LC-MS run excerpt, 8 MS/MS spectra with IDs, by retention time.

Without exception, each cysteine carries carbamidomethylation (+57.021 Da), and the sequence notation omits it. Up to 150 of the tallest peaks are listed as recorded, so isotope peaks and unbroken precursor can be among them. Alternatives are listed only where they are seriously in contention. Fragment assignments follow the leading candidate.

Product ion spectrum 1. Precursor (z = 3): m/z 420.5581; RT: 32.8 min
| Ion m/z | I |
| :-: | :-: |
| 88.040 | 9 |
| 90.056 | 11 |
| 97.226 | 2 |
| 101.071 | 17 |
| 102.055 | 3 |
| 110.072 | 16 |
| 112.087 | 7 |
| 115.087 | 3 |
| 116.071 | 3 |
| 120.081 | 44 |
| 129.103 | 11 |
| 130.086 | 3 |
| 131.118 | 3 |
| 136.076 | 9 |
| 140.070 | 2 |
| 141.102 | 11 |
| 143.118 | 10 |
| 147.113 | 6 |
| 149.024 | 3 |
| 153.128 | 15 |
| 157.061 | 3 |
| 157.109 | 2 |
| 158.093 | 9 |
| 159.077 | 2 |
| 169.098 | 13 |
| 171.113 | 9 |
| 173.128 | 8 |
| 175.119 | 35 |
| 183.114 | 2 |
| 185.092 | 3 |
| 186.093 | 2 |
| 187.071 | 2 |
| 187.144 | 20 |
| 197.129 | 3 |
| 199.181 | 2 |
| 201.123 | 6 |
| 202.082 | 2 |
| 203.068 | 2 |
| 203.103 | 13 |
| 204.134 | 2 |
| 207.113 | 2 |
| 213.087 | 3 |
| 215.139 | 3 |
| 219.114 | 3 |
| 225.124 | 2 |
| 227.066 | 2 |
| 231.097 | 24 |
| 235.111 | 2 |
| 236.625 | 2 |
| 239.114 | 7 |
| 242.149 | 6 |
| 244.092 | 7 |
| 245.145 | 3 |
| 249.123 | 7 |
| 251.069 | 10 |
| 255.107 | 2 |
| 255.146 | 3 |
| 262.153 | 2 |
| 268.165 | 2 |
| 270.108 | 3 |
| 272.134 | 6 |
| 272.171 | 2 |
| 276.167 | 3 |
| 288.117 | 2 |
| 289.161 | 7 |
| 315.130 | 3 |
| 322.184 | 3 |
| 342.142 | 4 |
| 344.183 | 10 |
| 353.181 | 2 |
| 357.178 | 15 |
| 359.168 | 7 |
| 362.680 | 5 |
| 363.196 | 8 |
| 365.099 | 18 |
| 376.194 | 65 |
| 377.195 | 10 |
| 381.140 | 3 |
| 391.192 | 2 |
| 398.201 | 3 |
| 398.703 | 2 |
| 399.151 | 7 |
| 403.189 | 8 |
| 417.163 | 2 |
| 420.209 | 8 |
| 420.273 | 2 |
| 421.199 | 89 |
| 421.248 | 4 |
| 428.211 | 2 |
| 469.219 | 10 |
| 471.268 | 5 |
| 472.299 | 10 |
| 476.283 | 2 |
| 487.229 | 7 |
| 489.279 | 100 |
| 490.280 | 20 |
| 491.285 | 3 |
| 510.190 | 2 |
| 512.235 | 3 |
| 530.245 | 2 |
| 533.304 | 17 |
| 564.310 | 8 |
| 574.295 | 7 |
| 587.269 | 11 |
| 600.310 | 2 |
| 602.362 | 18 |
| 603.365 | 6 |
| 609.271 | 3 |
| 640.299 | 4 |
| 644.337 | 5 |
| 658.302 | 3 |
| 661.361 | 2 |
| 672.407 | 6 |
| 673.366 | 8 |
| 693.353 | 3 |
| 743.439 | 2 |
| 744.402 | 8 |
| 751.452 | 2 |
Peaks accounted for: 88.04 [imm(D)], 101.07 [imm(Q)], 102.06 [imm(E)], 112.09 [imm(R-NH3)], 157.11 [y1-H2O+], 158.09 [y1-NH3+], 175.12 [y1+], 203.10 [a2+], 213.09 [b2-H2O+], 231.10 [b2+], 245.15 [y4++], 272.13 [y2-NH3+], 289.16 [y2+], 315.13 [int. QDA], 344.18 [b3+], 357.18 [int. LQD], 359.17 [y3-NH3+], 376.19 [y3+], 377.20 [y3+ isotope], 428.21 [int. LQDA], 471.27 [y4-H2O+], 489.28 [y4+], 490.28 [y4+ isotope], 491.29 [y4+ 2nd isotope], 587.27 [b5+], 602.36 [y5+], 603.37 [y5+ isotope], 640.30 [b6-H2O+], 658.30 [b6+]
Ranked matches: {"TELQDAILSNR": "near certain, 99%"}

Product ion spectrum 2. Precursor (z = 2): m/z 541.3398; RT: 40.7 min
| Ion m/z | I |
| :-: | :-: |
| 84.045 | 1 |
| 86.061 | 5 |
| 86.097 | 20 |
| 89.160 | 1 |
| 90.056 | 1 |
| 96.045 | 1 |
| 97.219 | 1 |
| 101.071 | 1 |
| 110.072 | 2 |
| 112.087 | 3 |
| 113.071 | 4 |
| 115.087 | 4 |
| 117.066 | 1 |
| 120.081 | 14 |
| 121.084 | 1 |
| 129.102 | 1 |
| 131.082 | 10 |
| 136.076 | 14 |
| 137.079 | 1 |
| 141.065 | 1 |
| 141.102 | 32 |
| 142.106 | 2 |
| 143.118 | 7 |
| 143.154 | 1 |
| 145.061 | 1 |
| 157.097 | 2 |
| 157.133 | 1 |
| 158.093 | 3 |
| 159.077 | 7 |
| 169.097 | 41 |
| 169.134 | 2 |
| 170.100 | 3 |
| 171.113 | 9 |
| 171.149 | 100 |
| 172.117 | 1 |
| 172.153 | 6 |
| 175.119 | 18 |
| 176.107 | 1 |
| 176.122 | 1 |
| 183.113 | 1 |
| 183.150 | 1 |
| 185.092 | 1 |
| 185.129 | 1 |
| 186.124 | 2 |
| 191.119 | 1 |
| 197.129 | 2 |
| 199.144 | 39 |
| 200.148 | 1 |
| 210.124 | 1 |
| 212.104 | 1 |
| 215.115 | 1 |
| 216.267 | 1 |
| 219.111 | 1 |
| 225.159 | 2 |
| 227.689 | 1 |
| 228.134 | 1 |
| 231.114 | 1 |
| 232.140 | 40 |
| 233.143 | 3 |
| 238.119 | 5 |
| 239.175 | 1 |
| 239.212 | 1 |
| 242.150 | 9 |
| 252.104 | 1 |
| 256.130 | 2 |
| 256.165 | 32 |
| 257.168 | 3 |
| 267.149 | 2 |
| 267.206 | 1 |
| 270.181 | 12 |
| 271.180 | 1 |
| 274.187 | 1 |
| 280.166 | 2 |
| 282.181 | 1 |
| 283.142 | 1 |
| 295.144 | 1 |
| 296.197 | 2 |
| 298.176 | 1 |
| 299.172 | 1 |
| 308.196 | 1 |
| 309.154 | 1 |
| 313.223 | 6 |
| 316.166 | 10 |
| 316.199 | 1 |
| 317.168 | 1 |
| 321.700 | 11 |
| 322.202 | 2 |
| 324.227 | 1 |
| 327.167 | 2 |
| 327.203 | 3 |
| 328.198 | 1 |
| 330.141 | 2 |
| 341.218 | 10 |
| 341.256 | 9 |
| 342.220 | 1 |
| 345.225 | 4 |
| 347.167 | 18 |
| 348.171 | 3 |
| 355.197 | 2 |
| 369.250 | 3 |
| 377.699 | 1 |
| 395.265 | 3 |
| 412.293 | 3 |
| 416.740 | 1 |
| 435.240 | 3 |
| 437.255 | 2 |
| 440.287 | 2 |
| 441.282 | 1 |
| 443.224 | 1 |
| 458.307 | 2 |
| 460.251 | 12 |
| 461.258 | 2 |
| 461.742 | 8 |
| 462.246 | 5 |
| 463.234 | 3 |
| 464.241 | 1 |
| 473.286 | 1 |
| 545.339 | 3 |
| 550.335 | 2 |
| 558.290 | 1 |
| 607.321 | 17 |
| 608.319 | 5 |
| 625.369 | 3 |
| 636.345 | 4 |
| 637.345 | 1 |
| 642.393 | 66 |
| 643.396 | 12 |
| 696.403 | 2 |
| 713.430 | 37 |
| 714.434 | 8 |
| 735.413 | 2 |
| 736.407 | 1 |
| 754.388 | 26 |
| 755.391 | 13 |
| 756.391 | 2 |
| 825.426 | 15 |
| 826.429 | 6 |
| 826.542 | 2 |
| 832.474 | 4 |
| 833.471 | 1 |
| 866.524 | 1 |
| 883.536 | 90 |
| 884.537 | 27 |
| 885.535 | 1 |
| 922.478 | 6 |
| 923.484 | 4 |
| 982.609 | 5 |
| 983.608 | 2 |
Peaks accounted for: 86.10 [imm(L/I)], 112.09 [imm(R-NH3)], 129.10 [int. VG-CO], 141.10 [int. AP-CO], 142.11 [int. AP-CO isotope], 143.12 [int. GL-CO], 157.10 [int. VG], 157.13 [int. LA-CO], 158.09 [y1-NH3+], 169.10 [int. AP], 170.10 [int. AP isotope], 171.11 [int. GL], 171.15 [a2+], 172.12 [int. GL isotope], 172.15 [a2+ isotope], 175.12 [y1+], 176.12 [y1+ isotope], 185.09 [int. PS], 185.13 [int. LA], 199.14 [b2+], 200.15 [b2+ isotope], 238.12 [int. APS-H2O], 242.15 [int. GLA], 256.13 [int. APS], 256.17 [b3+], 257.17 [b3+ isotope], 270.18 [int. VGL], 280.17 [int. PSI-H2O], 282.18 [int. LAP], 298.18 [int. PSI], 321.70 [y6++], 322.20 [y6++ isotope], 328.20 [y3-NH3+], 341.22 [int. VGLA], 341.26 [a4+], 342.22 [int. VGLA isotope], 345.23 [y3+], 355.20 [int. PSIG], 369.25 [b4+], 412.29 [a5+], 440.29 [b5+], 441.28 [y4-NH3+], 458.31 [y4+], 545.34 [y5+], 625.37 [y6-NH3+], 642.39 [y6+], 643.40 [y6+ isotope], 696.40 [y7-NH3+], 713.43 [y7+], 714.43 [y7+ isotope], 883.54 [y9+], 884.54 [y9+ isotope], 885.54 [y9+ 2nd isotope], 982.61 [y10+], 983.61 [y10+ isotope]
Ranked matches: {"VVGLAPSIGIR": "near certain, 99%"}

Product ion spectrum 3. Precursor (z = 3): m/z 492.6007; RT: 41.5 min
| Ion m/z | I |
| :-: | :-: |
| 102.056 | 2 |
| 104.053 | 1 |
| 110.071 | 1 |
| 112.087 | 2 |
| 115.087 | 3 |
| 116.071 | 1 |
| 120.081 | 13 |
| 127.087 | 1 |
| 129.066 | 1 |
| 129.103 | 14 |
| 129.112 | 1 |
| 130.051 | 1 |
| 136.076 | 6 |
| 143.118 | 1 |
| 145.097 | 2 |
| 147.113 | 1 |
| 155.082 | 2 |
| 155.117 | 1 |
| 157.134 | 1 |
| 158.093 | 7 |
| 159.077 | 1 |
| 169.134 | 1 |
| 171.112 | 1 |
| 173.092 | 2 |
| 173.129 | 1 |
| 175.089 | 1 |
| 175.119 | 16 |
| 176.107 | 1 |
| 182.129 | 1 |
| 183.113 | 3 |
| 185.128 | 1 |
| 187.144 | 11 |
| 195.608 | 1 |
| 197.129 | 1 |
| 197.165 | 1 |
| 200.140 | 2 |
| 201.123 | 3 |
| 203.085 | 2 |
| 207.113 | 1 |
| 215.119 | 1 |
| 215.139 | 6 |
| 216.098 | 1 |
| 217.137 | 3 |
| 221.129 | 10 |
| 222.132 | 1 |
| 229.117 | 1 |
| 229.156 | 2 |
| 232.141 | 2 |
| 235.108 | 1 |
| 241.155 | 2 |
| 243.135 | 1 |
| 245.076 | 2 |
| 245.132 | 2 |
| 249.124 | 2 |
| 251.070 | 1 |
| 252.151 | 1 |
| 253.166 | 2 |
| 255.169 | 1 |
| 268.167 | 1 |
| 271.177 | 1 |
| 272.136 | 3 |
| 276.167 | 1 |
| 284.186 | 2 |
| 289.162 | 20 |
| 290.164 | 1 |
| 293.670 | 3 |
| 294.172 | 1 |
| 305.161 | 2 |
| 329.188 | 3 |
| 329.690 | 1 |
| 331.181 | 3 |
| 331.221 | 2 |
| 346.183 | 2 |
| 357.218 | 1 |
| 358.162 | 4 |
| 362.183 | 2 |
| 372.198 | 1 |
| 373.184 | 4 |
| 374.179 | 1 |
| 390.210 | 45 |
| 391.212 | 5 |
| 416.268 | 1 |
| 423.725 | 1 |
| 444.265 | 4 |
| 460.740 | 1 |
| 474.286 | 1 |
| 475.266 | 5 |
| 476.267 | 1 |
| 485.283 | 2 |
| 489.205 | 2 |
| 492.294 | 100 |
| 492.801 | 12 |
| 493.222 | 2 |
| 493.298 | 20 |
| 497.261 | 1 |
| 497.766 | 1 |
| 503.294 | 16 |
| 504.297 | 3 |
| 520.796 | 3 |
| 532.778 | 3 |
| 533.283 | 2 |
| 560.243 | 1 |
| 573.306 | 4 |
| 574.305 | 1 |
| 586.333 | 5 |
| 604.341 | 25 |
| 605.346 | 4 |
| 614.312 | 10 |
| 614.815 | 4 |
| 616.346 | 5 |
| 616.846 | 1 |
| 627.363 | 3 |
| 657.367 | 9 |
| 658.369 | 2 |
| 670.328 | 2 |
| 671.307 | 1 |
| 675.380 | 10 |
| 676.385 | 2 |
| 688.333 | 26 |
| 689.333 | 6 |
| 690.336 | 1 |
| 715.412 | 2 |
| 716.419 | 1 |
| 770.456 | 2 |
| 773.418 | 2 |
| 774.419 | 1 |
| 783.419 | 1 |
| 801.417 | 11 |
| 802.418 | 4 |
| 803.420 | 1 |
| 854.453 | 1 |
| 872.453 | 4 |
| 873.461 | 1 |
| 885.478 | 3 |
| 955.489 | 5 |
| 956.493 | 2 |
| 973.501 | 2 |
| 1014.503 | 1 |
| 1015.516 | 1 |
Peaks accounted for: 102.06 [imm(E)], 104.05 [imm(M)], 112.09 [imm(R-NH3)], 129.11 [imm(R)], 145.10 [int. AT-CO], 155.08 [int. AT-H2O], 157.13 [int. IA-CO], 158.09 [y1-NH3+], 159.08 [int. TG], 173.09 [int. AT], 175.09 [int. AM-CO], 175.12 [y1+], 182.13 [b2-H2O+], 183.11 [b2-NH3+], 185.13 [int. IA], 187.14 [int. TL-CO], 195.61 [y4++], 197.13 [int. TL-H2O], 200.14 [b2+], 201.12 [int. DI-CO], 203.09 [int. AM], 215.14 [int. TL], 216.10 [int. TGG], 217.14 [int. ML-CO], 229.12 [int. DI], 232.14 [y2+], 243.14 [int. LE], 245.08 [int. ED], 245.13 [int. ML], 252.15 [y5++], 272.14 [y3-NH3+], 289.16 [y3+], 290.16 [y3+ isotope], 293.67 [y6-H2O++], 294.17 [y6-H2O++ isotope], 329.19 [y7-H2O++], 329.69 [y7-H2O++ isotope], 331.18 [b3+], 358.16 [int. LED], 372.20 [y4-H2O+], 373.18 [y4-NH3+], 390.21 [y4+], 391.21 [y4+ isotope], 416.27 [a4+], 444.27 [b4+], 485.28 [y5-H2O+], 489.21 [int. MLED], 503.29 [y5+], 504.30 [y5+ isotope], 573.31 [b5+], 574.31 [b5+ isotope], 586.33 [y6-H2O+], 604.34 [y6+], 605.35 [y6+ isotope], 614.31 [b12-NH3++], 614.82 [b12-NH3++ isotope], 657.37 [y7-H2O+], 658.37 [y7-H2O+ isotope], 670.33 [b6-H2O+], 671.31 [b6-NH3+], 675.38 [y7+], 676.39 [y7+ isotope], 688.33 [b6+], 689.33 [b6+ isotope], 690.34 [b6+ 2nd isotope], 770.46 [y8-H2O+], 773.42 [a7+], 774.42 [a7+ isotope], 801.42 [b7+], 802.42 [b7+ isotope], 803.42 [b7+ 2nd isotope], 872.45 [b8+], 873.46 [b8+ isotope], 885.48 [y9-H2O+], 955.49 [b9-H2O+], 956.49 [b9-H2O+ isotope], 973.50 [b9+]
Ranked matches: {"KAMLEDIATLTGGR": "near certain, 99%"}

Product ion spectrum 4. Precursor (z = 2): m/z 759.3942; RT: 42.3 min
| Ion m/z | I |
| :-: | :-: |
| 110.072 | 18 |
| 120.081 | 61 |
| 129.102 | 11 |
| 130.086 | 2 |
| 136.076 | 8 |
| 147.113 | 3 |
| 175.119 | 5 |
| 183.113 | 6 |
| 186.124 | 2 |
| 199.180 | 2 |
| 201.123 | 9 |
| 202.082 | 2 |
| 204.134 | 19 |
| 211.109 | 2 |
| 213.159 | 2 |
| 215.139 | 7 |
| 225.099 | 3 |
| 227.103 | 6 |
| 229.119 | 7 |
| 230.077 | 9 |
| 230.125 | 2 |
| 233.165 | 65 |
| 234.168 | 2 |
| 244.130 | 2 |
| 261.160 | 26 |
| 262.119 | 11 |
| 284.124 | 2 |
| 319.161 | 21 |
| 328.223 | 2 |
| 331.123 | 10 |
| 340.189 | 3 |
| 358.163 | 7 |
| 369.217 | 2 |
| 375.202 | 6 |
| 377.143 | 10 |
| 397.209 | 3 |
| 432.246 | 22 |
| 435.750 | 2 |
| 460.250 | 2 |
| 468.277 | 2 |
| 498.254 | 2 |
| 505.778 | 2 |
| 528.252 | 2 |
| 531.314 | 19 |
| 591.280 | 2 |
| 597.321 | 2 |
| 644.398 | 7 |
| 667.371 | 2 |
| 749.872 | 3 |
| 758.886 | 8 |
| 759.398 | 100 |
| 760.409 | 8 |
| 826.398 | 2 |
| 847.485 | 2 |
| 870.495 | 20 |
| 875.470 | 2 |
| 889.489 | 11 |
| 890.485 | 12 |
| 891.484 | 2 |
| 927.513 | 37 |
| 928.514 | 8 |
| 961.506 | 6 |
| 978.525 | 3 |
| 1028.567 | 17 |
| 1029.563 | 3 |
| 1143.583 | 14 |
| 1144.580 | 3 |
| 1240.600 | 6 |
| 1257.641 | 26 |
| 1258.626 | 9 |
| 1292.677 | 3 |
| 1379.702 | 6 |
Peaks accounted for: 120.08 [imm(F)], 129.10 [y1-H2O+], 130.09 [y1-NH3+], 147.11 [y1+], 186.12 [y2-H2O+], 201.12 [int. ID-CO], 202.08 [int. ND-CO], 204.13 [y2+], 213.16 [int. IV], 227.10 [int. PE], 229.12 [int. ID], 230.08 [int. ND], 230.13 [int. ID isotope], 233.17 [a2+], 234.17 [a2+ isotope], 261.16 [b2+], 262.12 [int. FN], 284.12 [int. GPE], 319.16 [y3+], 331.12 [int. NDT], 340.19 [int. PEI], 375.20 [b3+], 377.14 [int. FND], 397.21 [int. GPEI], 432.25 [y4+], 435.75 [y8++], 505.78 [y10-H2O++], 531.31 [y5+], 591.28 [b5+], 644.40 [y6+], 667.37 [int. PEIVID], 759.40 [precursor++], 870.50 [y8+], 927.51 [y9+], 928.51 [y9+ isotope], 1028.57 [y10+], 1029.56 [y10+ isotope], 1143.58 [y11+], 1144.58 [y11+ isotope], 1240.60 [y12-NH3+], 1257.64 [y12+]
Ranked matches: {"IFNDTGPEIVIDGK": "near certain, 99%"}

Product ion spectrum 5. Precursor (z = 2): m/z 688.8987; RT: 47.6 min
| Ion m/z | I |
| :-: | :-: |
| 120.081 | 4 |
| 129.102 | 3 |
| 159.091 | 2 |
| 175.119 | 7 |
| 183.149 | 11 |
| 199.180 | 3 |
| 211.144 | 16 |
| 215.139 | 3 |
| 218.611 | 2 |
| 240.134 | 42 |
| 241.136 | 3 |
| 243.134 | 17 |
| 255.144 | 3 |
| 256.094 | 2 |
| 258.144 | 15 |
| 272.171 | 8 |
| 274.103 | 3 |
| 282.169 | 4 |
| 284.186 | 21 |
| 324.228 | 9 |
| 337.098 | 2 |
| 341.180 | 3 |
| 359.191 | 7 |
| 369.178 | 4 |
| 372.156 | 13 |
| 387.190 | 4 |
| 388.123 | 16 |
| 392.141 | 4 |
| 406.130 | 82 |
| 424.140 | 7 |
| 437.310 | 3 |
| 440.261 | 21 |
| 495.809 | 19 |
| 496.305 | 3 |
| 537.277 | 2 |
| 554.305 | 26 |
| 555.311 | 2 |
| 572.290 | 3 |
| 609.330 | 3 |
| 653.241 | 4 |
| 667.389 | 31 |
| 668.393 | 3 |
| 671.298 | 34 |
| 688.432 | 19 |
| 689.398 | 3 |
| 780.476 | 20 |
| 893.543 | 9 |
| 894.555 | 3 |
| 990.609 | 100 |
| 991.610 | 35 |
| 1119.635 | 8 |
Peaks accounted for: 175.12 [y1+], 183.15 [int. PL-CO], 211.14 [int. PL], 215.14 [int. LE-CO], 240.13 [b3-H2O+], 241.14 [b3-H2O+ isotope], 243.13 [int. LE], 255.14 [y2-NH3+], 258.14 [b3+], 272.17 [y2+], 324.23 [int. PLL], 359.19 [a4+], 369.18 [b4-H2O+], 387.19 [b4+], 437.31 [int. PLLL], 440.26 [y4+], 495.81 [y9++], 537.28 [y5-NH3+], 554.31 [y5+], 555.31 [y5+ isotope], 667.39 [y6+], 668.39 [y6+ isotope], 780.48 [y7+], 990.61 [y9+], 991.61 [y9+ isotope]
Ranked matches: {"GSLEPLLLNPAPR": "near certain, 99%"}

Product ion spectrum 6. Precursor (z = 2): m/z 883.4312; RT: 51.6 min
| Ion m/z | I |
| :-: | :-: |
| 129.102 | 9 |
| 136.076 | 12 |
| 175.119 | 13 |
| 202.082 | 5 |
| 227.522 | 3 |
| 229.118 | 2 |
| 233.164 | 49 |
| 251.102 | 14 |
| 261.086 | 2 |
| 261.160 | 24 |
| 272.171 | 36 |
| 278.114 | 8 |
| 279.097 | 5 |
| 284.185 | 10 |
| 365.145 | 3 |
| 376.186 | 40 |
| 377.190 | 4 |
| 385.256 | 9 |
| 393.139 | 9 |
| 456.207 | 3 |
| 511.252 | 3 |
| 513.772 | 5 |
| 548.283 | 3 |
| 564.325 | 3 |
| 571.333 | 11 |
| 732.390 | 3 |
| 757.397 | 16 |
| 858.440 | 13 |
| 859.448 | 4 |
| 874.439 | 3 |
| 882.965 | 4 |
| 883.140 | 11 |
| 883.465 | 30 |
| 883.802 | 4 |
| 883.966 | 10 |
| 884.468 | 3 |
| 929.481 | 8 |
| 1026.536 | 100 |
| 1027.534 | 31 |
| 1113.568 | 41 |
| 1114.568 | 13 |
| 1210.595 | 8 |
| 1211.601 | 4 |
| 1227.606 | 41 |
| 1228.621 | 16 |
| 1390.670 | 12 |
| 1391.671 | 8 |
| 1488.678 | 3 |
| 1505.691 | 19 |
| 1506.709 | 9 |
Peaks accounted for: 136.08 [imm(Y)], 175.12 [y1+], 202.08 [int. NS], 229.12 [int. LD], 233.16 [a2+], 251.10 [int. DY-CO], 261.16 [b2+], 272.17 [y2+], 278.11 [int. YN], 279.10 [int. DY], 365.15 [int. YNS], 376.19 [b3+], 377.19 [b3+ isotope], 385.26 [y3+], 393.14 [int. DYN], 456.21 [int. PATGE], 513.77 [y9++], 548.28 [y10-H2O++], 571.33 [y4+], 757.40 [y6+], 858.44 [y7+], 859.45 [y7+ isotope], 929.48 [y8+], 1026.54 [y9+], 1027.53 [y9+ isotope], 1113.57 [y10+], 1114.57 [y10+ isotope], 1210.60 [y11-NH3+], 1211.60 [y11-NH3+ isotope], 1227.61 [y11+], 1390.67 [y12+], 1391.67 [y12+ isotope], 1488.68 [y13-NH3+], 1505.69 [y13+]
Ranked matches: {"FLDYNSPATGEWLPR": "near certain, 99%"}

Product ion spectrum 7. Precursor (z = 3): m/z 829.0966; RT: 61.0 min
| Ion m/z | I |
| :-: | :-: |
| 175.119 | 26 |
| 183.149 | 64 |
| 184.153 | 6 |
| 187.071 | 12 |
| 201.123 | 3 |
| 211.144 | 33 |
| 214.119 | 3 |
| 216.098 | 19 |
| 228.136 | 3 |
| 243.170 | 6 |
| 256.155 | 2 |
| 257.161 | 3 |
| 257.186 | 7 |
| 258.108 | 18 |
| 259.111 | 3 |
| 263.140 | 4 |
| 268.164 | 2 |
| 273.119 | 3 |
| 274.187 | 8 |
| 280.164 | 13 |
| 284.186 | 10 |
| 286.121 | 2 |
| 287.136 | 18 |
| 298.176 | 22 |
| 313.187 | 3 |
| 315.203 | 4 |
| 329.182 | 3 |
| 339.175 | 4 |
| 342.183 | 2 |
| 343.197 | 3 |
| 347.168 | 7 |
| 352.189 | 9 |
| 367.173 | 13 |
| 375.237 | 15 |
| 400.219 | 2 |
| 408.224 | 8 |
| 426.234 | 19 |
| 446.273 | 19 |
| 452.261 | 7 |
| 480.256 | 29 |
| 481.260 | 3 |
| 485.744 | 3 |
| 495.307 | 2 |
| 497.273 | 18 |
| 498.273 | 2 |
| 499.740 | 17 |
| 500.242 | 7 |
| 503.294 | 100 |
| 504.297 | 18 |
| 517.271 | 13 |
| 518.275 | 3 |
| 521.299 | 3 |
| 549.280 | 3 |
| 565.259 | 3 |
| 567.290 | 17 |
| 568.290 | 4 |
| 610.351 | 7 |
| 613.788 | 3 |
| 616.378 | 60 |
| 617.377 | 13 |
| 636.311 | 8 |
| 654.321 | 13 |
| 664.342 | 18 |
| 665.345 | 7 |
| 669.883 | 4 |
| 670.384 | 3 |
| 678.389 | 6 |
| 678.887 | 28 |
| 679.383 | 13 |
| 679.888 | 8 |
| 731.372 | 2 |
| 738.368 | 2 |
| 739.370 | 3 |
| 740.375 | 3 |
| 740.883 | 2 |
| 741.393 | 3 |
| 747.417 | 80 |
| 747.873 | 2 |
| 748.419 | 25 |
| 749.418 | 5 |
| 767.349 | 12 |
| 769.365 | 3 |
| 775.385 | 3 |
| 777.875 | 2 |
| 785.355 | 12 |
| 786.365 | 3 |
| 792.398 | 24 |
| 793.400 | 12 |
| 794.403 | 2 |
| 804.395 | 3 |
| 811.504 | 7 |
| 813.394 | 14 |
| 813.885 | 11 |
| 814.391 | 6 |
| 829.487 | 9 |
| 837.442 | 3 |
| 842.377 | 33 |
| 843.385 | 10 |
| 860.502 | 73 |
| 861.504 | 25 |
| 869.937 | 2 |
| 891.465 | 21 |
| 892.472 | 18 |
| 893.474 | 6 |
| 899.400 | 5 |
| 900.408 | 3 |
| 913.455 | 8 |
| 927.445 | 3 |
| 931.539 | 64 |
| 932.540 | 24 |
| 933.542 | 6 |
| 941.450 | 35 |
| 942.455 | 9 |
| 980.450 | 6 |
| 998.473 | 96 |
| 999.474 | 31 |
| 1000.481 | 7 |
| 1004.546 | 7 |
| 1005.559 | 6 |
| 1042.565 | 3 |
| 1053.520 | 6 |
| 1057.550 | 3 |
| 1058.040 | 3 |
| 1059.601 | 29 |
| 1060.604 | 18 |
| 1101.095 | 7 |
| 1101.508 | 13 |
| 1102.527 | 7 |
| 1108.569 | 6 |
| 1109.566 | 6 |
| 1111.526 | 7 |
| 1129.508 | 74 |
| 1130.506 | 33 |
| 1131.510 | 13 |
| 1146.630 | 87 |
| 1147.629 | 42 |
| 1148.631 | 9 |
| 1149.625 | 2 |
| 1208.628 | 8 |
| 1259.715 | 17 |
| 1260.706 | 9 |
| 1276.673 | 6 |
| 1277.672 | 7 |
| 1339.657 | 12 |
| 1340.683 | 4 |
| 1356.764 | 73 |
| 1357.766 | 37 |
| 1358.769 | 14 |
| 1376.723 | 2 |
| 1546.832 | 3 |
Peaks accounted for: 175.12 [y1+], 183.15 [int. PI-CO], 184.15 [int. PI-CO isotope], 201.12 [int. LS], 211.14 [int. PI], 214.12 [int. GVG], 216.10 [int. SQ], 257.16 [y2-NH3+], 274.19 [y2+], 280.16 [int. PIS-H2O], 286.12 [int. GMP], 287.14 [int. SQA], 298.18 [int. PIS], 313.19 [int. QAL], 329.18 [int. ISQ], 339.18 [a4+], 342.18 [int. MPI], 343.20 [int. LGAT], 367.17 [b4+], 375.24 [y3+], 400.22 [int. ISQA], 426.23 [int. PISQ], 446.27 [y4+], 452.26 [a5+], 480.26 [b5+], 481.26 [b5+ isotope], 497.27 [int. PISQA], 498.27 [int. PISQA isotope], 499.74 [b11++], 500.24 [b11++ isotope], 503.29 [y5+], 504.30 [y5+ isotope], 521.30 [y10-H2O++], 549.28 [b6-H2O+], 565.26 [b12++], 567.29 [b6+], 568.29 [b6+ isotope], 613.79 [b13++], 616.38 [y6+], 617.38 [y6+ isotope], 636.31 [b7-H2O+], 654.32 [b7+], 669.88 [y13-H2O++], 670.38 [y13-H2O++ isotope], 678.89 [y13++], 679.38 [y13++ isotope], 679.89 [y13++ 2nd isotope], 747.42 [y7+], 748.42 [y7+ isotope], 749.42 [y7+ 2nd isotope], 767.35 [b8-H2O+], 769.37 [b16-NH3++], 777.88 [b16++], 785.36 [b8+], 786.37 [b8+ isotope], 804.40 [b17-H2O++], 813.39 [b17++], 814.39 [a9+], 842.38 [b9+], 843.39 [b9+ isotope], 860.50 [y8+], 861.50 [y8+ isotope], 869.94 [b18++], 913.46 [a10+], 931.54 [y9+], 932.54 [y9+ isotope], 933.54 [y9+ 2nd isotope], 941.45 [b10+], 942.46 [b10+ isotope], 998.47 [b11+], 999.47 [b11+ isotope], 1000.48 [b11+ 2nd isotope], 1042.57 [y10-NH3+], 1059.60 [y10+], 1060.60 [y10+ isotope], 1129.51 [b12+], 1130.51 [b12+ isotope], 1131.51 [b12+ 2nd isotope], 1146.63 [y11+], 1147.63 [y11+ isotope], 1148.63 [y11+ 2nd isotope], 1149.63 [y11+ 3rd isotope], 1259.72 [y12+], 1339.66 [b14+], 1356.76 [y13+], 1357.77 [y13+ isotope], 1358.77 [y13+ 2nd isotope]
Ranked matches: {"ASAHLSSMGVGMPISQALMLGATVR": "near certain, 99%"}

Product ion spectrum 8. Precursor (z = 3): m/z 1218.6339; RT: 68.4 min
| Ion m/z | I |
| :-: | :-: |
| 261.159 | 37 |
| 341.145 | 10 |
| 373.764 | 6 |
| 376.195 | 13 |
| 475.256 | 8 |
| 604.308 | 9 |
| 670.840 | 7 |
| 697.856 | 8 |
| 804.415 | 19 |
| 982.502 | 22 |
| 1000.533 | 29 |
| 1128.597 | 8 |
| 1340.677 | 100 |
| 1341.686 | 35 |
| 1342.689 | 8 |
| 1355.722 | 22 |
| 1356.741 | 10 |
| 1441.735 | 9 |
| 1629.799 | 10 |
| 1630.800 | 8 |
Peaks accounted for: 261.16 [b2+], 341.15 [int. PDQ], 376.20 [y4+], 475.26 [y5+], 604.31 [y6+], 670.84 [y13++], 804.42 [y8+], 1000.53 [y10+], 1128.60 [y11+], 1340.68 [y13+], 1341.69 [y13+ isotope], 1342.69 [y13+ 2nd isotope], 1355.72 [b12+], 1441.74 [y14+], 1629.80 [y16+], 1630.80 [y16+ isotope]
Ranked matches: {"FLIPGTFTVHLEPPAFVSASTTPDQPVTVEVGSGR": "very likely, 90%"}

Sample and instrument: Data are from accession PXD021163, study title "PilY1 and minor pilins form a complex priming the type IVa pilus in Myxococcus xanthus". Species of origin: Myxococcus xanthus DK 1622. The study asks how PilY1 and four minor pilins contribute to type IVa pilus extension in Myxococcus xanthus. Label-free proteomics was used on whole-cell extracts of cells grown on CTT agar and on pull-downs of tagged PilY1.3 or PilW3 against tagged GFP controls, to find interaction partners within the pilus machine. Conditions of this sample: strain: DK1622 derivative. Protein digestion was performed with trypsin. Spectrometer: Q Exactive.